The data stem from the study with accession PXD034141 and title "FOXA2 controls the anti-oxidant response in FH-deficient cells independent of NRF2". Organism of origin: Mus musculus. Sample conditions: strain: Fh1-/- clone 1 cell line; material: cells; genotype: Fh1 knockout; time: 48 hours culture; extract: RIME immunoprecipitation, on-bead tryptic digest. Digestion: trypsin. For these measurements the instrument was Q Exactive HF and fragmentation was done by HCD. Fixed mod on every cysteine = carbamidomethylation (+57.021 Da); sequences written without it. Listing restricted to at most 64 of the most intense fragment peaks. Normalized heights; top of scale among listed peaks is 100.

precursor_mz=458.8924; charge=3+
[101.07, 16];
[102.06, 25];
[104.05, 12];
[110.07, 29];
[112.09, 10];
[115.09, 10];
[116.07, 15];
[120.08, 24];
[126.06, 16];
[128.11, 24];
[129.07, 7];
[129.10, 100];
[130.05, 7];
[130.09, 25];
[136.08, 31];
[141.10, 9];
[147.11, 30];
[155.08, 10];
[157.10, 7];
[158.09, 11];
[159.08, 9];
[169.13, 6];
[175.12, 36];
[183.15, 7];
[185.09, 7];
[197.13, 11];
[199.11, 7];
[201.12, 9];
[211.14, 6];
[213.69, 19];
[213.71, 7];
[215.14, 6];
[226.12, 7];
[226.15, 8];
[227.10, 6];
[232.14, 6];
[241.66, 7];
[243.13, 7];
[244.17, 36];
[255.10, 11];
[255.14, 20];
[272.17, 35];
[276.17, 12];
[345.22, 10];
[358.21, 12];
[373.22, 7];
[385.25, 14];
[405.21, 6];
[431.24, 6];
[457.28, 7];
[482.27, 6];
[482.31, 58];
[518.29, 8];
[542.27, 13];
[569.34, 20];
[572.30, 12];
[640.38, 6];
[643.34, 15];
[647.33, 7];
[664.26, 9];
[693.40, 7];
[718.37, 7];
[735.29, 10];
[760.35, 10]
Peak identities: 175.12 y1, 272.17 y2, 385.25 y3, 482.31 y4, 241.66 y4^2, 569.34 y5, 640.38 y6, 664.26 b6, 735.29 b7, 158.09 y1-NH3, 255.14 y2-NH3, 276.17 y5-H2O^2, 693.40 y7-H2O, 405.21 y8-NH3^2, 199.11 b2-NH3, 104.05 immonium M, 112.09 immonium R-NH3
Top candidate: SKMDSDAASPLPR
Match confidence: confident, 98%
Modified residues: none | Molecular formula: C56H95N17O21S | Calculated mass: 1373.6609 Da | Error: -4.0 ppm | Matched intensity: 29% | Cleavages seen: 7 of 12 | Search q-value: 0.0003